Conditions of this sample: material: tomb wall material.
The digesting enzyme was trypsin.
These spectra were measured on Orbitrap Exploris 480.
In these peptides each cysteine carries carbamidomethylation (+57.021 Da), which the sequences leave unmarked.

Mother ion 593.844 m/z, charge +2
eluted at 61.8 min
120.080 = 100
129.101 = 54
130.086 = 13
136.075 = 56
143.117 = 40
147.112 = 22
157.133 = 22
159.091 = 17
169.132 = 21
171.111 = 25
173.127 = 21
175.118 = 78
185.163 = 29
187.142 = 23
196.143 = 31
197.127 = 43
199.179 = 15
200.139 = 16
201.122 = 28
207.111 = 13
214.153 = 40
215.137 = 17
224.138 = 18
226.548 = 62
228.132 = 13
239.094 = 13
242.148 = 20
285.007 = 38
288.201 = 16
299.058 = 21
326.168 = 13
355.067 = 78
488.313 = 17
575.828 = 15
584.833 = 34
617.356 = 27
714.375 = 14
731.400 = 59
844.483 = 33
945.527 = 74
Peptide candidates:
  QLTLNESIIR: possible, 50%
  QLTLNESILR: possible, 50%
The I/L forms fit the peaks equally well.
Observed mass: 1185.673 Da
Interpreted peaks, taking the likeliest candidate: 175.118 is y1, 288.201 is y2, 488.313 is y4, 617.356 is y5, 731.400 is y6, 844.483 is y7, 945.527 is y8, 242.148 is b2, 714.375 is y6-NH3, 224.138 is b2-H2O, 326.168 is b3-NH3, 214.153 is a2, 584.833 is prec-H2O++